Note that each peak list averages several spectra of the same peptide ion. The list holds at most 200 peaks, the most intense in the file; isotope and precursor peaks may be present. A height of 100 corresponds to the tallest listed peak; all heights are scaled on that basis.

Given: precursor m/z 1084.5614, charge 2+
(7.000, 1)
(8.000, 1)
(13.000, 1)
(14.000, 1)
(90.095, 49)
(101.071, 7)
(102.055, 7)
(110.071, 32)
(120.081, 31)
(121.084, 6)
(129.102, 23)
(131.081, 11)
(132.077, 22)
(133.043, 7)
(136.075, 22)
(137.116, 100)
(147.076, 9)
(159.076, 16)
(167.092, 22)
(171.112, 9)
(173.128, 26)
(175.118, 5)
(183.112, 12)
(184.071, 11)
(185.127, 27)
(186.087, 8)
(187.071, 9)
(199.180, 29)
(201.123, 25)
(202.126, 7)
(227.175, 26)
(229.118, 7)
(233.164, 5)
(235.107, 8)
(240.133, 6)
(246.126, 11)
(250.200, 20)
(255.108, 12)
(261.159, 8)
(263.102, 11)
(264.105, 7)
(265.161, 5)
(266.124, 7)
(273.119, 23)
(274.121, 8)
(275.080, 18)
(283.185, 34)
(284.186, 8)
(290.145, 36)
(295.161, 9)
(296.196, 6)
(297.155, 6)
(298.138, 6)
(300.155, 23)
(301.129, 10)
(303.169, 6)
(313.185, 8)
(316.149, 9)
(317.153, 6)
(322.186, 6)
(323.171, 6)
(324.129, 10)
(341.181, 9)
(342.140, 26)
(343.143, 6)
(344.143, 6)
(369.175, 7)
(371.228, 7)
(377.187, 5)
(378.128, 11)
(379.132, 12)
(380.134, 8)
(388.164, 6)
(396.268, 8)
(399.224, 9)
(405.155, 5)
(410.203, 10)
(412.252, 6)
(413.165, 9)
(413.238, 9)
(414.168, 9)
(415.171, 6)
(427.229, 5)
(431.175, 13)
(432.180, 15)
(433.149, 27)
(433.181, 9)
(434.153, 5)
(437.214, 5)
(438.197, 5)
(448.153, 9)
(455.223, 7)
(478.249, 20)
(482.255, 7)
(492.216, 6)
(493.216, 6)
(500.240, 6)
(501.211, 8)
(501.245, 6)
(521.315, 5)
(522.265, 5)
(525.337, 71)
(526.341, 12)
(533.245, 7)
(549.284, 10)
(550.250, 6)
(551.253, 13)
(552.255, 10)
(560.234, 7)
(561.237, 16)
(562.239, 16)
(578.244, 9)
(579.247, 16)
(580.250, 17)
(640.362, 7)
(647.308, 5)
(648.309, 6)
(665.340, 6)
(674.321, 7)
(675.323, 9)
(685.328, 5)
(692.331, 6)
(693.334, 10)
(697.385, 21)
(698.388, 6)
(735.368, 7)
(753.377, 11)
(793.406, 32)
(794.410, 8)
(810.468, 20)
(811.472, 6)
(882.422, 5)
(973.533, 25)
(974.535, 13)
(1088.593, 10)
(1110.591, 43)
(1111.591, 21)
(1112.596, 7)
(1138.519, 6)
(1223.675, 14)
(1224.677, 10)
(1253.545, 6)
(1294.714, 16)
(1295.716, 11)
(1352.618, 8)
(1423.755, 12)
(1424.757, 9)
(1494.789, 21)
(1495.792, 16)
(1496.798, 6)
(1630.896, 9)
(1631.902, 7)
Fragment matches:
ion	m/z
y1	185.127
y2	313.185
y3	412.252
y4	525.337
y5	640.362
y6	697.385
y7	810.468
y8	973.533
y9	1110.591
y10	1223.675
y11	1294.714
y12	1423.755
y13	1494.789
b2	159.076
b3	273.119
b4	433.149
b6	674.321
b3-H2O	255.108
a2	131.081
a4	405.155
internal-AIH	322.186
internal-NC[Carbamidomethyl]L	388.164
internal-IGDL	399.224
immonium Q	101.071
immonium E	102.055
immonium H	110.071
immonium C(cam)	133.043
immonium Y	136.075
b3 iso1	274.121
b4 iso1	434.153
y4 iso1	526.341
y6 iso1	698.388
y7 iso1	811.472
y8 iso1	974.535
y9 iso1	1111.591
y9 iso2	1112.596
y10 iso1	1224.677
y11 iso1	1295.716
y12 iso1	1424.757
y13 iso1	1495.792
y13 iso2	1496.798
Best match: SANC[Carbamidomethyl]LKAEAIHYIGDLVQR[Label:13C(6)15N(4)] (very high, 99%)
Modifications: carbamidomethylation on C4 and a heavy SILAC label on R19 | Theoretical neutral mass: 2167.1083 Da | Explained intensity: 32% | Bonds covered: 16 of 18

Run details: The sample derives from Escherichia coli. Precursors were fragmented using HCD.